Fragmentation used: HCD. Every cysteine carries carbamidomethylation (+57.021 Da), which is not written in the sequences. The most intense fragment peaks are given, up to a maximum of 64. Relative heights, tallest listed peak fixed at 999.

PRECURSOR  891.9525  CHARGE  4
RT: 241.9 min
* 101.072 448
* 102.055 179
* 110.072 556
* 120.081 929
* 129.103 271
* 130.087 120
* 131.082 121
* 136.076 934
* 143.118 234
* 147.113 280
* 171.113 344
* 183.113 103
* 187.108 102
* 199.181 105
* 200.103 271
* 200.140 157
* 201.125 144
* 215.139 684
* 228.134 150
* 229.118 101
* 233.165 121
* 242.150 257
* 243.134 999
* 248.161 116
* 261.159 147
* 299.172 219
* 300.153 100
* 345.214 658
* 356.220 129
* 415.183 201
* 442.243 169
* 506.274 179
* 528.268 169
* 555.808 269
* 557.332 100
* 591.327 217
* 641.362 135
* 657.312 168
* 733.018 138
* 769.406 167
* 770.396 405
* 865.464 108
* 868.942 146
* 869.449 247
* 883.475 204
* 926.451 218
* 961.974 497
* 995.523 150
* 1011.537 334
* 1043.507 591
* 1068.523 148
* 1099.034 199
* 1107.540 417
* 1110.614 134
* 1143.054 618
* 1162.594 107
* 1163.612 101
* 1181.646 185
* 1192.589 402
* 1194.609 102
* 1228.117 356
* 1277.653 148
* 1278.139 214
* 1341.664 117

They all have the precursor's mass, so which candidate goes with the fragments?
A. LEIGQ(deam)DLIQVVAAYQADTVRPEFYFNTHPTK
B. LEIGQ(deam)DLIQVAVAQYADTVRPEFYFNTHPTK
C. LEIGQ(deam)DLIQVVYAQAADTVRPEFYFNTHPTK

B
Counting the matched b and y ions gives 18 for A, 21 for B and 16 for C.

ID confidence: 99%
Annotation: y1 = 147.11, y2 = 248.16, y3 = 345.21, y14^2 = 868.94, y15^2 = 926.45, y16^2 = 961.97, y17^2 = 1043.51, y18^2 = 1107.54, y19^2 = 1143.05, y20^2 = 1192.59, y21^2 = 1228.12, y22^2 = 1277.65, y23^2 = 1341.66, b2 = 243.13, b3 = 356.22, b6 = 657.31, b7 = 770.40, b8 = 883.48, b9 = 1011.54, b10 = 1110.61, b11 = 1181.65, y1-H2O = 129.10, y1-NH3 = 130.09, y18-NH3^2 = 1099.03, b8-H2O = 865.46, a2 = 215.14, internal-IG-CO = 143.12, internal-IG = 171.11, internal-TV-H2O = 183.11, internal-AQ = 200.10, internal-QV-CO = 200.14, internal-TV = 201.13, internal-QV = 228.13, internal-DL = 229.12, internal-IQ = 242.15, internal-QVA = 299.17, internal-IGQ(deam)D = 415.18, imm. Q = 101.07, imm. E = 102.06, imm. H = 110.07, imm. F = 120.08, imm. Y = 136.08, y14^2+i = 869.45